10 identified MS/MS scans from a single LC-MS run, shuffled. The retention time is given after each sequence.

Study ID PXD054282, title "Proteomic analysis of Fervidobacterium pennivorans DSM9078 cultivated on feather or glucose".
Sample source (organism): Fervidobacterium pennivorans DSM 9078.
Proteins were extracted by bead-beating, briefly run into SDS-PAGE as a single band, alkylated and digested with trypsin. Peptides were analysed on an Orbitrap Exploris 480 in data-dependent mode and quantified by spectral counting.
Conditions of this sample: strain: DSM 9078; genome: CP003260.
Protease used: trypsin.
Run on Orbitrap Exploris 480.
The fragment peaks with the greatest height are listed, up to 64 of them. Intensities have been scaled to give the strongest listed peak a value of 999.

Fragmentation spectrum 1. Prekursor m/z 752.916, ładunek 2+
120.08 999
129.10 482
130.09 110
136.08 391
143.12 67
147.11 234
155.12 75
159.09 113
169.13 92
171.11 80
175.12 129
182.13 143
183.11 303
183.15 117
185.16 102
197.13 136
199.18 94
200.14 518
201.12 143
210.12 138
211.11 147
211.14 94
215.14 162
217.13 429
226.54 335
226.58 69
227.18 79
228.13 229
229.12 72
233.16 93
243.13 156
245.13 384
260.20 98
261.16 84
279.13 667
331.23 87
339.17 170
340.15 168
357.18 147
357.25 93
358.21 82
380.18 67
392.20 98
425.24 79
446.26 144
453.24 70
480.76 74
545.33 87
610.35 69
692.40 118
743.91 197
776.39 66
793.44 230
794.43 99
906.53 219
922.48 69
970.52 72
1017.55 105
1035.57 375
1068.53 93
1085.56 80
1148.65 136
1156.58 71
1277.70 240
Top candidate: QVEIELTFVDALK, probability 99%
Marked peaks:
- imm. F, 120.08
- y1-H2O, 129.10
- y1-NH3, 130.09
- y1, 147.11
- LT-H2O internal, 197.13
- a2, 200.14
- VE-CO internal, 201.12
- b2-H2O, 210.12
- b2-NH3, 211.11
- LT internal, 215.14
- b2, 228.13
- VE internal, 229.12
- EI internal, 243.13
- y2, 260.20
- y3, 331.23
- b3-H2O, 339.17
- b3-NH3, 340.15
- b3, 357.18
- y4, 446.26
- b4-NH3, 453.24
- y5, 545.33
- y6, 692.40
- precursor-H2O(2+), 743.91
- y7, 793.44
- y8, 906.53
- y9, 1035.57
- y10, 1148.65
- b10-H2O, 1156.58
- y11, 1277.70
RT (min): 96.1

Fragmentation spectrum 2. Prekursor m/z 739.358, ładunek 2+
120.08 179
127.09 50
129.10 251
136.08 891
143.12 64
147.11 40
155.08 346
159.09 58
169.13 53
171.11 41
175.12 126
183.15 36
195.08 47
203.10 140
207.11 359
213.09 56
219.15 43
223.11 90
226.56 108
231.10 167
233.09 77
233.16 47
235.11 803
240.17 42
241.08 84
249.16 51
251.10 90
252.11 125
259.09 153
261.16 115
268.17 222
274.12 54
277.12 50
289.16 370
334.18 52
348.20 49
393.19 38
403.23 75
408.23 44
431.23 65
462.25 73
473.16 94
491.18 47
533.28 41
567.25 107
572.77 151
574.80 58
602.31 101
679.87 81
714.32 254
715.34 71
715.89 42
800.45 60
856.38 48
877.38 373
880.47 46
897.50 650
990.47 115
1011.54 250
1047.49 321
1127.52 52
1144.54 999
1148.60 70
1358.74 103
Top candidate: YAVPGLYFYDNR, probability 99%
Marked peaks:
- imm. F, 120.08
- PG-CO internal, 127.09
- imm. Y, 136.08
- AV-CO internal, 143.12
- PG internal, 155.08
- AV internal, 171.11
- y1, 175.12
- a2, 207.11
- b2, 235.11
- AVP internal, 268.17
- y2, 289.16
- b3, 334.18
- a4, 403.23
- b4, 431.23
- y4, 567.25
- y9(2+), 572.77
- y5, 714.32
- y6, 877.38
- y7, 990.47
- y8, 1047.49
- y9-NH3, 1127.52
- y9, 1144.54
RT (min): 81.0

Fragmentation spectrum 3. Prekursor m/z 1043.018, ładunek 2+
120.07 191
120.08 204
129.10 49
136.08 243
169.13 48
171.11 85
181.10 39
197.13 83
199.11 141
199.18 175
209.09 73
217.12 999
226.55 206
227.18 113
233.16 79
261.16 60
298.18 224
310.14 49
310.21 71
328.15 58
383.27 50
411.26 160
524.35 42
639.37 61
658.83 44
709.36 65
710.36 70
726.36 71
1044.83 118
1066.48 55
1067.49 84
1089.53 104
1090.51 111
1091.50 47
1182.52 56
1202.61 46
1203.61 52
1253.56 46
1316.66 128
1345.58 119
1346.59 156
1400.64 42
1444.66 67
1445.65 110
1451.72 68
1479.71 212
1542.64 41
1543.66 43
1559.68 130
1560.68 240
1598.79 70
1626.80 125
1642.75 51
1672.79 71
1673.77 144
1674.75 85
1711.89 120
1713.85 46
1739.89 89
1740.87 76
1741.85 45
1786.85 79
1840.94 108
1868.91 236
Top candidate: LIYGGNAREDLGGYFIEPT, probability 99%
Marked peaks:
- y1, 120.07
- imm. F, 120.08
- imm. Y, 136.08
- LG internal, 171.11
- y2-H2O, 199.11
- a2, 199.18
- y2, 217.12
- b2, 227.18
- FI-CO internal, 233.16
- FI internal, 261.16
- y3-H2O, 328.15
- b13(2+), 658.83
- b10, 1089.53
- b11, 1202.61
- b11 iso1, 1203.61
- b13, 1316.66
- a14, 1451.72
- b14, 1479.71
- a15, 1598.79
- b15, 1626.80
- a16, 1711.89
- b16, 1739.89
- b17, 1868.91
RT (min): 84.4

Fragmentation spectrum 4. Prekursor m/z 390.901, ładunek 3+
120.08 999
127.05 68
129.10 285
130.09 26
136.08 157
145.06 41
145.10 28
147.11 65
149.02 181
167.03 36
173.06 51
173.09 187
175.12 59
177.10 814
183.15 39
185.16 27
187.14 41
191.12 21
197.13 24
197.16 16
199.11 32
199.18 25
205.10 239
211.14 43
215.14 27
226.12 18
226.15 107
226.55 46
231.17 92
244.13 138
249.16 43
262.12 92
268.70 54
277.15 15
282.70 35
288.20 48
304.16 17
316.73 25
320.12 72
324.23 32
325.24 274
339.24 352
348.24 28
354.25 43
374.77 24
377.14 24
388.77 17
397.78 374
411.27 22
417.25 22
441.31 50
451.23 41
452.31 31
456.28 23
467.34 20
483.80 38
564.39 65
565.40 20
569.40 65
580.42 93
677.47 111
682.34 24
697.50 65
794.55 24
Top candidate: GFGDPKKPLLV, probability 99%
Marked peaks:
- imm. F, 120.08
- GD-CO internal, 145.06
- GD internal, 173.06
- a2, 177.10
- PL-CO internal, 183.15
- b2, 205.10
- PL internal, 211.14
- PK internal, 226.15
- y2, 231.17
- b3, 262.12
- FGD internal, 320.12
- PLL internal, 324.23
- KPL internal, 339.24
- PKK internal, 354.25
- b4, 377.14
- y7(2+), 397.78
- y4, 441.31
- KKPL internal, 467.34
- y9(2+), 483.80
- PKKPL internal, 564.39
- y5, 569.40
- PKKPLL internal, 677.47
- y6, 697.50
- y7, 794.55
RT (min): 51.2

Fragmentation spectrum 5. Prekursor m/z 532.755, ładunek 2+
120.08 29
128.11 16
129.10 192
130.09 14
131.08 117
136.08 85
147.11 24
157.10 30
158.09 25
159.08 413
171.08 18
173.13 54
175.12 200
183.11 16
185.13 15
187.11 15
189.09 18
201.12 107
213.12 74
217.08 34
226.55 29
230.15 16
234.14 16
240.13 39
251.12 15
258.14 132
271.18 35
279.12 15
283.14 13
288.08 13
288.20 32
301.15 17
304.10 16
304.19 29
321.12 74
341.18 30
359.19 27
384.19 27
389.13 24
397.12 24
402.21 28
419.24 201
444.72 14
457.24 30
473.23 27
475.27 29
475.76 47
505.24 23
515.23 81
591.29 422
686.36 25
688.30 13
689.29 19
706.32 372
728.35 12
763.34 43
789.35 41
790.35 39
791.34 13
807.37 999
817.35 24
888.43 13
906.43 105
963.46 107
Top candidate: TGVTDGDMLR, probability 99%
Marked peaks:
- GV-CO internal, 129.10
- a2, 131.08
- GV internal, 157.10
- y1-NH3, 158.09
- b2, 159.08
- VT-CO internal, 173.13
- y1, 175.12
- VT-H2O internal, 183.11
- TD-CO internal, 189.09
- VT internal, 201.12
- TD internal, 217.08
- a3, 230.15
- b3-H2O, 240.13
- b3, 258.14
- y2-NH3, 271.18
- DGD internal, 288.08
- y2, 288.20
- GDM internal, 304.10
- b4-H2O, 341.18
- b4, 359.19
- TDGD internal, 389.13
- y3, 419.24
- y8-H2O(2+), 444.72
- y9-H2O(2+), 473.23
- y5, 591.29
- y6-H2O, 688.30
- y6-NH3, 689.29
- y6, 706.32
- y7-H2O, 789.35
- y7-NH3, 790.35
- y7, 807.37
- y8-H2O, 888.43
- y8, 906.43
- y9, 963.46
RT (min): 38.5

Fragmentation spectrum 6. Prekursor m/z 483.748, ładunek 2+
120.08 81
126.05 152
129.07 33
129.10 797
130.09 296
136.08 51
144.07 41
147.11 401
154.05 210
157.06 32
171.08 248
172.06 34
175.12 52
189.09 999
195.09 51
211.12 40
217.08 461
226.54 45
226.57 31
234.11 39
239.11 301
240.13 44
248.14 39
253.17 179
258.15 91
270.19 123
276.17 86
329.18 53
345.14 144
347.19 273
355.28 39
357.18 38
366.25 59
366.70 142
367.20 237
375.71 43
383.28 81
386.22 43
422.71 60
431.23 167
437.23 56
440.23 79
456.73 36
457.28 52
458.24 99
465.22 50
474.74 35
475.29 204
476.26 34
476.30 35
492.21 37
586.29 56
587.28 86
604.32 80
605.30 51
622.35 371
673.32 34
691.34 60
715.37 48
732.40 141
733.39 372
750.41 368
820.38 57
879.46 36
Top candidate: SEQFKAEK, probability 99%
Marked peaks:
- imm. F, 120.08
- y1-H2O, 129.10
- y1-NH3, 130.09
- y1, 147.11
- a2, 189.09
- b2, 217.08
- y2-H2O, 258.15
- FK internal, 276.17
- y3-H2O, 329.18
- b3, 345.14
- y3, 347.19
- y6-H2O(2+), 366.70
- y6-NH3(2+), 367.20
- y6(2+), 375.71
- y7-H2O(2+), 431.23
- y7(2+), 440.23
- y4-H2O, 457.28
- precursor-H2O(2+), 474.74
- y4, 475.29
- b4, 492.21
- y5, 622.35
- b6-H2O, 673.32
- b6, 691.34
- y6-H2O, 732.40
- y6-NH3, 733.39
- y6, 750.41
- b7, 820.38
- y7, 879.46
RT (min): 16.6

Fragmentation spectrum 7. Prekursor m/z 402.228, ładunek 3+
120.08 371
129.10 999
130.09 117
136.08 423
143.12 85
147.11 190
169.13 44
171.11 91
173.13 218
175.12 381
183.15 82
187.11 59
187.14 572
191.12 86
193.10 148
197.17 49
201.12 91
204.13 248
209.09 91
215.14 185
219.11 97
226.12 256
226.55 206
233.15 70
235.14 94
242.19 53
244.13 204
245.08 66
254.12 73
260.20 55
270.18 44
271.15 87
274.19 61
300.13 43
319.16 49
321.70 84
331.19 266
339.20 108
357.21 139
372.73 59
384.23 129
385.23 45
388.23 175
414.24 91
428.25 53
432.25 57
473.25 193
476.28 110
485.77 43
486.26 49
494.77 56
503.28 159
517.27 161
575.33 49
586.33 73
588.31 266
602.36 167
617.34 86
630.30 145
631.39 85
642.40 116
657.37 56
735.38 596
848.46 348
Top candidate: IDKIFAENVR, probability 99%
Marked peaks:
- imm. F, 120.08
- y1, 175.12
- a2, 201.12
- y2, 274.19
- b3-H2O, 339.20
- b3, 357.21
- y3, 388.23
- y4, 517.27
- y5, 588.31
- y6, 735.38
- y7, 848.46
RT (min): 38.3

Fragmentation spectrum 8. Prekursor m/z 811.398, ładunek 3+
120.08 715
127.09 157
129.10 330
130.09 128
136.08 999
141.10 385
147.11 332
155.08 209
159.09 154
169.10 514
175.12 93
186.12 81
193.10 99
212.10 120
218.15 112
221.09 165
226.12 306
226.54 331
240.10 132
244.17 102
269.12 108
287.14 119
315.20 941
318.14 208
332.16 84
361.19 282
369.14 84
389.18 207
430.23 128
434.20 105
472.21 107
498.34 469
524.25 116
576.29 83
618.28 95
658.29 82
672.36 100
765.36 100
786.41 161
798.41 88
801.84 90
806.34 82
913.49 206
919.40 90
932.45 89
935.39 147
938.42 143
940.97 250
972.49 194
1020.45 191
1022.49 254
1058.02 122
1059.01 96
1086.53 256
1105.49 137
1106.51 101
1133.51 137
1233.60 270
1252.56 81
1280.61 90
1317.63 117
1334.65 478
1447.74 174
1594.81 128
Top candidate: YGPAYGTQFITFNWNNKDPAK, probability 90%
Marked peaks:
- imm. F, 120.08
- GP-CO internal, 127.09
- y1-H2O, 129.10
- y1-NH3, 130.09
- imm. Y, 136.08
- PA-CO internal, 141.10
- y1, 147.11
- GP internal, 155.08
- imm. W, 159.09
- PA internal, 169.10
- a2, 193.10
- y2, 218.15
- b2, 221.09
- GPA internal, 226.12
- GTQ-H2O internal, 269.12
- GTQ internal, 287.14
- y3, 315.20
- b3, 318.14
- PAY internal, 332.16
- a4, 361.19
- b4, 389.18
- y4, 430.23
- GTQF internal, 434.20
- NNKD internal, 472.21
- PAYGTQ internal, 618.28
- y6, 672.36
- y7, 786.41
- y16-NH3(2+), 932.45
- y16(2+), 940.97
- y8, 972.49
- y17(2+), 1022.49
- y18(2+), 1058.02
- y9, 1086.53
- y10, 1233.60
- y11-NH3, 1317.63
- y11, 1334.65
- y12, 1447.74
- y13, 1594.81
RT (min): 79.1

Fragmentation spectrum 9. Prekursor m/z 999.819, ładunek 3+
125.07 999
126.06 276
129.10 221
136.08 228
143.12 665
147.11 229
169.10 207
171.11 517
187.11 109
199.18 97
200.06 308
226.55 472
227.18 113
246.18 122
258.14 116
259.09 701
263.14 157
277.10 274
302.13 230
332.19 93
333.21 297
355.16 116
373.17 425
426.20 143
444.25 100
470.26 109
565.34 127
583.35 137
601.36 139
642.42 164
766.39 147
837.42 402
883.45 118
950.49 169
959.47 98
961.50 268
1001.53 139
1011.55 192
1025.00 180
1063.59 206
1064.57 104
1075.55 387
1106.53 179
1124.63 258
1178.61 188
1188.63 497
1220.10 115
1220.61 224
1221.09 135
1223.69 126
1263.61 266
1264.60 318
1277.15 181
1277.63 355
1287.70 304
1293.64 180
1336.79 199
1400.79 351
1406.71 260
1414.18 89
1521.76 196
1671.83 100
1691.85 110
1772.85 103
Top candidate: AVSDVSGGLYNENGLDIDDLIAYRDANK, probability 99%
Marked peaks:
- y1-H2O, 129.10
- imm. Y, 136.08
- a2, 143.12
- y1, 147.11
- b2, 171.11
- b3, 258.14
- VSD internal, 302.13
- y3, 332.19
- b4-H2O, 355.16
- b4, 373.17
- y6, 766.39
- y7, 837.42
- y8, 950.49
- y17-NH3(2+), 959.47
- y18(2+), 1025.00
- y9, 1063.59
- y19(2+), 1106.53
- y10, 1178.61
- y22(2+), 1220.10
- y22(2+) iso1, 1220.61
- y23(2+), 1263.61
- y11, 1293.64
- y12, 1406.71
- y26(2+), 1414.18
- y13, 1521.76
- y15, 1691.85
RT (min): 87.4

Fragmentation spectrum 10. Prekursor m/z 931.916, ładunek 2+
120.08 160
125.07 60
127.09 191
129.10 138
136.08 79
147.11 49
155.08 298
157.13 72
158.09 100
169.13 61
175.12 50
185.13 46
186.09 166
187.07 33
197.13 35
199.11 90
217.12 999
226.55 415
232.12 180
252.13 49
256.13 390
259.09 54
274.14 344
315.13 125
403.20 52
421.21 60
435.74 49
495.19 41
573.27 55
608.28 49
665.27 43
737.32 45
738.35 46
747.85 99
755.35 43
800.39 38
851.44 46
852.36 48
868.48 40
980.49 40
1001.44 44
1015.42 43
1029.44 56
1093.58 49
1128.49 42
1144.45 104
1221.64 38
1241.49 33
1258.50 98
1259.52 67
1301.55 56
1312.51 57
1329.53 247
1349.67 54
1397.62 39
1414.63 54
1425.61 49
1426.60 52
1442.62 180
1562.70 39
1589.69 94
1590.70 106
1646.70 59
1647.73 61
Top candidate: NAEYDLEGHDNALFGPT, probability 99%
Marked peaks:
- imm. F, 120.08
- GP-CO internal, 127.09
- imm. Y, 136.08
- GP internal, 155.08
- AL-CO internal, 157.13
- a2, 158.09
- AL internal, 185.13
- b2, 186.09
- EG internal, 187.07
- y2-H2O, 199.11
- y2, 217.12
- y3-H2O, 256.13
- y3, 274.14
- b3, 315.13
- y4-H2O, 403.20
- y4, 421.21
- b12(2+), 665.27
- a9, 1001.44
- b9, 1029.44
- b10, 1144.45
- b11, 1258.50
- a12, 1301.55
- b12-NH3, 1312.51
- b12, 1329.53
- a13, 1414.63
- b13-NH3, 1425.61
- b13-NH3 iso1, 1426.60
- b13, 1442.62
- b14, 1589.69
- b14 iso1, 1590.70
- b15, 1646.70
RT (min): 72.7